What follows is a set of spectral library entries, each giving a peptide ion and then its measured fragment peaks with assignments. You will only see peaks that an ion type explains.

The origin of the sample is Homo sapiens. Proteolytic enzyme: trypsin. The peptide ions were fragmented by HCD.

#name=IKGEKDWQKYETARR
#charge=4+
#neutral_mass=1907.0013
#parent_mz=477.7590
# m/z	интенсивность	отнесение
136.08	5	immonium Y
159.09	5	immonium W
175.12	28	y1
242.19	4	b2
252.16	5	y4^2
398.21	8	y6^2
413.22	6	y9^3
430.19	4	internal GEKD
449.49	13	y14^4
449.74	14	y14^4 M+1
462.26	16	y7^2
494.26	22	y11^3
526.28	12	y8^2
537.27	4	y12^3
556.28	100	y13^3
598.98	54	y14^3
619.32	26	y9^2
668.33	4	y10-NH3^2
676.84	36	y10^2
732.37	3	y11-NH3^2
740.88	14	y11^2
778.38	3	y6-NH3
805.41	3	y12^2
825.40	4	y13-NH3^2
833.92	18	y13^2
//
Confidence: 0.99

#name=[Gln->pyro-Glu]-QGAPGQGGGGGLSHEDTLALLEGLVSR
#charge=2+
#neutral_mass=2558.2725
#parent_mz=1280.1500
# m/z	интенсивность	отнесение
101.07	10	immonium Q
110.07	23	immonium H
155.08	19	internal PG
169.10	5	internal AP
175.12	38	y1
201.12	7	internal LS
225.10	6	internal SH
226.12	8	internal GAP
245.12	9	y2-NH3
262.15	36	y2
267.11	5	internal HE
283.14	82	internal PGQ
300.16	9	internal LEG
340.16	7	internal PGQG
354.18	5	internal APGQ
361.22	17	y3
366.18	7	a5
394.17	16	b5
522.23	9	b6
531.33	100	y5
579.25	16	b7
636.28	5	b8
642.35	6	y6-H2O
660.37	62	y6
773.45	65	y7
886.54	52	y8
957.58	60	y9
962.52	13	y19^2
991.01	5	y20^2
1019.55	29	y21^2
1070.65	29	y10
1075.04	8	y22-NH3^2
1144.51	7	b14
1151.60	16	y24-H2O^2
1152.08	25	y24-NH3^2
1160.59	62	y24^2
1171.70	56	y11
1271.13	17	parent-H2O^2
1273.53	9	b15
1286.74	45	y12
1415.78	41	y13
1472.62	6	b17-NH3
1552.83	38	y14
1602.74	6	b18
1639.87	41	y15
1673.73	9	b19
1809.98	6	y17
//
Confidence: 0.99

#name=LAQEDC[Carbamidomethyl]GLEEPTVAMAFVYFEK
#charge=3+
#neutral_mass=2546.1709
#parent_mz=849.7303
# m/z	интенсивность	отнесение
101.07	46	immonium Q
102.06	33	immonium E
104.05	28	immonium M
120.08	79	immonium F
129.10	54	y1-H2O
130.09	10	y1-NH3
136.08	78	immonium Y
147.11	46	y1
171.11	56	internal GL
173.13	16	internal TV-CO
175.09	12	internal AM-CO
181.10	46	internal PT-H2O
185.13	7	b2
199.11	39	internal PT
200.10	10	internal AQ
201.12	14	internal TV
203.09	15	internal AM
219.15	9	internal FV-CO
241.08	9	internal EE-H2O
243.14	8	internal LE
247.14	13	internal FV
258.11	12	internal QE
258.15	32	y2-H2O
259.09	9	internal EE
276.16	32	y2
280.17	16	internal PTV-H2O
298.18	10	internal PTV
300.16	18	internal GLE
311.14	11	internal YF
313.19	45	b3
369.21	13	internal PTVA
410.21	8	internal FVY
423.22	60	y3
440.18	9	internal YFE
442.23	14	b4
557.26	11	b5
586.29	83	y4
685.35	44	y5
701.86	10	y12^2
717.29	9	b6
774.31	33	b7
832.42	72	y6
887.39	51	b8
903.46	80	y7
998.43	10	b9-H2O
1016.44	58	b9
1034.50	92	y8
1105.54	100	y9
1145.48	57	b10
1204.61	17	y10
1305.66	14	y11
1325.56	30	b12-H2O
1384.70	9	y12-H2O
1402.71	29	y12
//
Confidence: 0.99